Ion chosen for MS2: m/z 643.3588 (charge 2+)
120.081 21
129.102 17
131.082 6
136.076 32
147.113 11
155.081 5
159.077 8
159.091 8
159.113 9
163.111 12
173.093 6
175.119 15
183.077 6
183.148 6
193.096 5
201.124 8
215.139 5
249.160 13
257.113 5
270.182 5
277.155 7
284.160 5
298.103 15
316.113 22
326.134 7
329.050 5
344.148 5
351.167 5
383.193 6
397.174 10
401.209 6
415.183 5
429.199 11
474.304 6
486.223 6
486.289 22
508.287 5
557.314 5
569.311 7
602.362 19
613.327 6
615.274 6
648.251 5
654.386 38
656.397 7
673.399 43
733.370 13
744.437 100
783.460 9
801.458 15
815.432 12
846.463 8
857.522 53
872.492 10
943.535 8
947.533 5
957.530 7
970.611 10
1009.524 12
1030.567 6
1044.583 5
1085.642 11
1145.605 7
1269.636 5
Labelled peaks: 175.119 y1+ | 474.304 y4+ | 602.362 y5+ | 673.399 y6+ | 744.437 y7+ | 857.522 y8+ | 970.611 y9+ | 1085.642 y10+ | 316.113 b3+ | 429.199 b4+ | 183.077 b2-H2O+ | 298.103 b3-H2O+ | 173.093 a2+ | 201.124 internal SL
Sequence: EADLLAAQSLVR (confidence 99%)
PTMs: none; Chemical formula: C55H96N16O19; Calculated monoisotopic mass: 1284.7038 Da; From protein: Huntingtin-interacting protein 1-related protein (HIP1R, O75146); Location: 567-578; Species: Homo sapiens

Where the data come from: The origin of the sample is Homo sapiens. Recorded for this sample: strain: HEK293T; material: cells; genotype: 3x-FLAG empty vector; treatment: anti-FLAG pull-down; extract: anti-FLAG immunoprecipitation. Proteins were proteolysed with trypsin. These are HCD spectra acquired on Orbitrap Fusion.